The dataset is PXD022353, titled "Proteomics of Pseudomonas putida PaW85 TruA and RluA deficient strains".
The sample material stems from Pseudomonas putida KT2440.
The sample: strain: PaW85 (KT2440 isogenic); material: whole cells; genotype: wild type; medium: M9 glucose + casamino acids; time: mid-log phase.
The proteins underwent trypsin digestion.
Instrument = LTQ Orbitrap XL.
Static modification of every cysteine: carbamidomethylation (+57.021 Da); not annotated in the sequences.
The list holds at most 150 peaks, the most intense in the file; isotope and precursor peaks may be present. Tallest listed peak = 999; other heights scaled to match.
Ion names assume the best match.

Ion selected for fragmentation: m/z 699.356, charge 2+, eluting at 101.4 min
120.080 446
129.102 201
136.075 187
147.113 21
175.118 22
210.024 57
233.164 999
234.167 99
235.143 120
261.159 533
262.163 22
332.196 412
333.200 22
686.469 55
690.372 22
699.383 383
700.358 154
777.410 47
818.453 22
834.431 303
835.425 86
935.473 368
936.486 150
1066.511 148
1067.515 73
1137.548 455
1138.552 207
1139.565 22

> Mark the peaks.
m/z 120.080: Imm-F
m/z 129.102: y1-H2O
m/z 147.113: y1
m/z 233.164: a2
m/z 234.167: a2 iso1
m/z 261.159: b2
m/z 262.163: b2 iso1
m/z 332.196: b3
m/z 333.200: b3 iso1
m/z 690.372: y7
m/z 777.410: y8
m/z 834.431: y9
m/z 935.473: y10
m/z 1066.511: y11
m/z 1067.515: y11 iso1
m/z 1137.548: y12
m/z 1138.552: y12 iso1
m/z 1139.565: y12 iso2

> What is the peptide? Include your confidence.
FIAMTGSGNSTLAK [very high, 99%]

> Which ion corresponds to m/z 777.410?
m/z 777.410: y8, the last 8 residues (SGNSTLAK), charge 1+.

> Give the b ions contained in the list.
b2 and b3.